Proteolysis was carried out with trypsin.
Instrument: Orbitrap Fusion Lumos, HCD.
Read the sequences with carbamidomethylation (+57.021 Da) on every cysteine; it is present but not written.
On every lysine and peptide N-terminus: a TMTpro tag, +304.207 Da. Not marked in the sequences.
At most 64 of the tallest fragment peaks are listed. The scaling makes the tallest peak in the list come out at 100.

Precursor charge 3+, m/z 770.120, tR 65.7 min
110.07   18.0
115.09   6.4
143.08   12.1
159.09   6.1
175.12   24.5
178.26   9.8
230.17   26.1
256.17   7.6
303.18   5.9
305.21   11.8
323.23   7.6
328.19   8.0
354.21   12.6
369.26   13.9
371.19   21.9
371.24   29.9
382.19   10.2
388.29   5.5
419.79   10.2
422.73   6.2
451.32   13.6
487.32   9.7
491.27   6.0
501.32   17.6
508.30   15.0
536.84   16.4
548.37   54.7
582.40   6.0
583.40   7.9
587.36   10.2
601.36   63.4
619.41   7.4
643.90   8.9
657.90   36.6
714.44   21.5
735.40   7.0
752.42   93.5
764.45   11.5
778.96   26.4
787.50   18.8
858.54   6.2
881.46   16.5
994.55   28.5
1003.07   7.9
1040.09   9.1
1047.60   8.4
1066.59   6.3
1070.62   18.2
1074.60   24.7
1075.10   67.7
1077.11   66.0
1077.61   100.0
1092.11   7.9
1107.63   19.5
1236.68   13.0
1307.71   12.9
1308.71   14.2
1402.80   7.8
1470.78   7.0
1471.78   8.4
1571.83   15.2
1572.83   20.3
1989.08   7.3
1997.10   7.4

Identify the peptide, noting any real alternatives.
KTYAEILEPFHPVR
Chance of being right: 99%
Other contenders: n/a

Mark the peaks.
110.07 [immonium H], 175.12 [y1], 305.21 [tag ion], 328.19 [y5(2+)], 354.21 [y3-NH3], 369.26 [b1(2+)], 371.24 [y3], 382.19 [int PFH], 419.79 [b2(2+)], 491.27 [y4-NH3], 501.32 [b3(2+)], 508.30 [y4], 536.84 [b4(2+)], 601.36 [b5(2+)], 657.90 [b6(2+)], 714.44 [b7(2+)], 735.40 [y6-NH3], 752.42 [y6], 764.45 [p-NH3(3+)], 778.96 [b8(2+)], 881.46 [y7], 994.55 [y8], 1107.63 [y9], 1236.68 [y10], 1307.71 [y11], 1308.71 [y11 13C], 1470.78 [y12], 1471.78 [y12 13C], 1571.83 [y13], 1572.83 [y13 13C]

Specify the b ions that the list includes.
b1, b2, b3, b4, b5, b6, b7 and b8.

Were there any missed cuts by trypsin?
1 missed: after K1.